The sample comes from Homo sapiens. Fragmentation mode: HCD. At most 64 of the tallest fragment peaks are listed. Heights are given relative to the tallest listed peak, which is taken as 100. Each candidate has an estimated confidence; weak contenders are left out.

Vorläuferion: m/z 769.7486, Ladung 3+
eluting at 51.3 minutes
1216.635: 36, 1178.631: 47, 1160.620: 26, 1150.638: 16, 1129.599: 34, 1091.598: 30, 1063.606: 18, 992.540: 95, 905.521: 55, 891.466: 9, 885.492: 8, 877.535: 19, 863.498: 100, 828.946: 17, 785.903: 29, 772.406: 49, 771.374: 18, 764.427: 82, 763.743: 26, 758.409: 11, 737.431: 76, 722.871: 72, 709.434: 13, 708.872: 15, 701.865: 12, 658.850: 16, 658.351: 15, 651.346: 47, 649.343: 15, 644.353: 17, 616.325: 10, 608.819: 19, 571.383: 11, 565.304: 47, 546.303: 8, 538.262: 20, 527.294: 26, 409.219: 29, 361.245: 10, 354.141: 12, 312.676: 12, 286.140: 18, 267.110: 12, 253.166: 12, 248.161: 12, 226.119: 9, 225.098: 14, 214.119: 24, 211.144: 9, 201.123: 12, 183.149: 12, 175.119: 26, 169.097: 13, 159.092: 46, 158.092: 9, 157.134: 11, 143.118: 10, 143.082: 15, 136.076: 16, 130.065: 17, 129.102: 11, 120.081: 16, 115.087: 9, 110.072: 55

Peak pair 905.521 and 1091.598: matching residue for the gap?
It works out to 186.077, which fits tryptophan (W) (residue mass 186.079).

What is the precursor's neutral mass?
That works out to 2306.224 Da: (m/z − 1.00728) × 3.

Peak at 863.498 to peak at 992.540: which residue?
The interval measures 129.042 and matches glutamate (E), residue mass 129.043.

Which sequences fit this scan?
LRQEPLPAWSHEVILESFR
P(correct): 99%

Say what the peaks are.
863.50 y7+ | 992.54 y8+ | 764.43 y6+ | 737.43 b6+ | 722.87 b12++ | 110.07 immonium H | 905.52 b8+ | 772.41 b13++ | 1178.63 b10+ | 651.35 y5+ | 565.30 y9++ | 159.09 immonium W | 1216.64 y10+ | 1129.60 y9+ | 1091.60 b9+ | 409.22 y3+ | 785.90 y13++ | 527.29 b4+ | 1160.62 b10-H2O+ | 763.74 parent-H2O+++ | 175.12 y1+ | 538.26 y4+ | 608.82 y10++ | 1063.61 a9+ | 828.95 b14++ | 658.85 b11++ isotope | 120.08 immonium F | 1150.64 a10+ | 649.34 b11-H2O++ | 658.35 b11++ | 225.10 int(SH) | 169.10 int(PA) | 709.43 a6+ | 354.14 int(SHE) | 312.68 b5++ | 701.87 y11++ | 253.17 b2-NH3+ | 267.11 int(HE) | 183.15 int(PL-CO) | 211.14 int(PL) | 158.09 y1-NH3+ | 546.30 b9++ | 885.49 b15++

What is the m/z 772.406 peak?
m/z 772.406 is assigned as b13++, that is, the first 13 residues (LRQEPLPAWSHEV), charge 2+.